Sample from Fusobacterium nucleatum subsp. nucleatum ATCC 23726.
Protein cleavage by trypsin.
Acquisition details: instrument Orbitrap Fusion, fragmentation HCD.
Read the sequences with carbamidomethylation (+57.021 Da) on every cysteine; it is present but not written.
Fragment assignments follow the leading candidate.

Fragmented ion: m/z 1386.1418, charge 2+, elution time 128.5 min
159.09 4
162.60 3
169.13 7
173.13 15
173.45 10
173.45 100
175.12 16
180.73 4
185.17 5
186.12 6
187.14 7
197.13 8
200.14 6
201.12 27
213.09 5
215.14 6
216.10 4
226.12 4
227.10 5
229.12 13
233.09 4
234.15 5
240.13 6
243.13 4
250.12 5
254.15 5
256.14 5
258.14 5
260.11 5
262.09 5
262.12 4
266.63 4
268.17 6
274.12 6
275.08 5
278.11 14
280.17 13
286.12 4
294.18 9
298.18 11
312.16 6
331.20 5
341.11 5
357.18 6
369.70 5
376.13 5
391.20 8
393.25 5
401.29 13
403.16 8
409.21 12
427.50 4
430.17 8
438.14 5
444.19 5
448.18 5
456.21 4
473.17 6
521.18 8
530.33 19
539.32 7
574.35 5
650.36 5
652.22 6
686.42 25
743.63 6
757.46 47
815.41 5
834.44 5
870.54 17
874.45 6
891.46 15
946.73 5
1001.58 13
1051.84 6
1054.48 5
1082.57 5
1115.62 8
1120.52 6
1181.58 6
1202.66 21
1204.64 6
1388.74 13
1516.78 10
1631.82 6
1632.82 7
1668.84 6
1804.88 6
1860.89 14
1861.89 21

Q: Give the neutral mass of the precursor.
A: The expression (m/z − 1.00728) × 2 evaluates to 2770.269 Da.

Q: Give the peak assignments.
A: y(1) +R = 175.12; y(3) +LL = 401.29; y(4) +E = 530.33; y(6) +GV = 686.42; y(7) +A = 757.46; y(8) +I = 870.54; y(9) +M = 1001.58; y(10) +N = 1115.62; y(11) +S = 1202.66; y(12) +W = 1388.74; y(14) +DQ = 1631.82; y(17) +GGD = 1860.89; b(2) +YN = 278.11; b(3) +C = 438.14; b(2)-18 = 260.11; b(4)-18 = 521.18; b(5)-18 = 652.22; a(2) = 250.12; internal AGVE = 357.18; internal NCT = 376.13; internal DQW = 430.17; immonium W = 159.09; y(14) iso1 = 1632.82; y(17) iso1 = 1861.89

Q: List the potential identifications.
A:
1. YNCTMQLGGDDQWSNMIAGVELLR - very likely

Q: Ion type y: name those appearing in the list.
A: y1, y3, y4, y6, y7, y8, y9, y10, y11, y12, y14 and y17.

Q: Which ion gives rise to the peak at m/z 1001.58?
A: That peak, m/z 1001.58, is y(9): the last 9 residues (MIAGVELLR), charge 1+.